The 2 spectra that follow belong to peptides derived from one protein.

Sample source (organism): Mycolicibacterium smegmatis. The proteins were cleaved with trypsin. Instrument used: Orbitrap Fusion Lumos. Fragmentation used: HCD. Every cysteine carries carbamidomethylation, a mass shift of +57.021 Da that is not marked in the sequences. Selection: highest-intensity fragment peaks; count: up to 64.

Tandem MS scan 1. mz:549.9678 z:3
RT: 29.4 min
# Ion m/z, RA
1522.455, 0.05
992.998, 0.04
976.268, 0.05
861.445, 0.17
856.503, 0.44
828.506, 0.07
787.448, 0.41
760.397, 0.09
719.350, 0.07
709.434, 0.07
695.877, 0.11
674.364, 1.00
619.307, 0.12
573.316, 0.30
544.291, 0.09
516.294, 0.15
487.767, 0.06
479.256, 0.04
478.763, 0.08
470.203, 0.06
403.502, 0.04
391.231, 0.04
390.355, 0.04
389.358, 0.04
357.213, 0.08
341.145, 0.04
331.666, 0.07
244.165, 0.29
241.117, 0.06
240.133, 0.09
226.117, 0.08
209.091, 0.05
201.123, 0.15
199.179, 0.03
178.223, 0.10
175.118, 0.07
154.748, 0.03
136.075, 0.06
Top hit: KEVFDNKITGPIMR [very high]
What each peak is: y6 674.364 | y7 787.448 | y5 573.316 | b7 861.445 | y4 516.294 | b5 619.307 | y12(2+) 695.877 | y13(2+) 760.397 | b2-18 240.133 | parent-17(3+) 544.291 | b3 357.213 | b8-18(2+) 478.763 | y1 175.118 | b2-17 241.117 | b8(2+) 487.767 | b8-17(2+) 479.256

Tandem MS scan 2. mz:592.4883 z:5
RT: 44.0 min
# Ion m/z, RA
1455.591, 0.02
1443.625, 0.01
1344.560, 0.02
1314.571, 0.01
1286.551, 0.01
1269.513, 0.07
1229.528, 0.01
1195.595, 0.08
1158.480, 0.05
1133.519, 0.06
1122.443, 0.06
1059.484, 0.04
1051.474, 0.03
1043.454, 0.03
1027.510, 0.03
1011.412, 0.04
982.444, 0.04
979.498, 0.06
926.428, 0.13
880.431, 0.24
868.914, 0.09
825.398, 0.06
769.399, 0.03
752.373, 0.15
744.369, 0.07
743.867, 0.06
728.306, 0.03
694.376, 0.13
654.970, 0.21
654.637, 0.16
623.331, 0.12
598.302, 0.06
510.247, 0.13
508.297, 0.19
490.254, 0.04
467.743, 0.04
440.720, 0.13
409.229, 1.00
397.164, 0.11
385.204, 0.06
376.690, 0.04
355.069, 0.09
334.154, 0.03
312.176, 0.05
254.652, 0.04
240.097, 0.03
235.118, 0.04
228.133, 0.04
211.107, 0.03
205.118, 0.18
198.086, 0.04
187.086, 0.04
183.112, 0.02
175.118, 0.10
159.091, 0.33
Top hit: MQHLLEQVQDSYGPHPAGEFWVPHR [very high]
What each peak is: y3 409.229 | imm W 159.091 | b7 880.431 | y4 508.297 | y3(2+) 205.118 | b6 752.373 | y5 694.376 | y16(2+) 926.428 | b7(2+) 440.720 | b4 510.247 | b5 623.331 | b3 397.164 | y1 175.118 | y15(2+) 868.914 | y10 1195.595 | y13(2+) 13C 744.369 | y13(2+) 743.867 | y14(2+) 825.398 | b8 979.498 | y10(2+) 598.302 | y2 312.176 | int. PH 235.118 | b8(2+) 490.254 | b19(2+) 1059.484 | y4(2+) 254.652 | int. QV 228.133 | b6(2+) 376.690 | int. FW 334.154 | y8 1027.510

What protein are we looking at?
Acyltransferase family protein (MSMEG_6409, A0R634).

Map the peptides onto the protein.
KEVFDNKITGPIMR (71-84), MQHLLEQVQDSYGPHPAGEFWVPHR (197-221).

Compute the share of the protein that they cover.
39 of the 263 residues, or 15%.